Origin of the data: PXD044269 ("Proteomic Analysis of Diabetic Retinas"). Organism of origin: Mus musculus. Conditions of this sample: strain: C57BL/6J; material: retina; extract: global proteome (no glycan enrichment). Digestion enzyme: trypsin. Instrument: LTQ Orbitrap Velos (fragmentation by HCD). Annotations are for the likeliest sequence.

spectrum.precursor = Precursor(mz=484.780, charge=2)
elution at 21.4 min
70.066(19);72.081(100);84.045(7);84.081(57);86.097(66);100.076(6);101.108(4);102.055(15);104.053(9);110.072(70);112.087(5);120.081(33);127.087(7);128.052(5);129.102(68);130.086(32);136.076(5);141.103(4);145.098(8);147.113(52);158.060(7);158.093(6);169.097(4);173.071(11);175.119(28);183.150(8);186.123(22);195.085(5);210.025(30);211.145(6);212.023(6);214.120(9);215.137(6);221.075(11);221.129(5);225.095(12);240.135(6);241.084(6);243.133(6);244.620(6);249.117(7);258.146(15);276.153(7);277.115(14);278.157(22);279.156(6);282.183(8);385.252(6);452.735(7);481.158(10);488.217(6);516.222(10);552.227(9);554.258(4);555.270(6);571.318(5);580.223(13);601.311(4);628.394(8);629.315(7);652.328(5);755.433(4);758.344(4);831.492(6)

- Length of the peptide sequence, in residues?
  Length: 9 residues.

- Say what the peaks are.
  y(1) +R 175.119, y(3) +PL 385.252, y(5) +GE 571.318, y(7) +AL 755.433, b(2) +NV 214.120, y(1)-NH3 158.093, a(2) 186.123, P immonium 70.066, V immonium 72.081, E-H2O immonium 84.045, L/I immonium 86.097, E immonium 102.055, R-NH3 immonium 112.087

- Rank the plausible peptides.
  NVALGEPLR, probable

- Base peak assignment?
  m/z 72.081 corresponds to V immonium, i.e. the immonium ion of valine.

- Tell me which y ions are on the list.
  y1, y3, y5 and y7.

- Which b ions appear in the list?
  b2.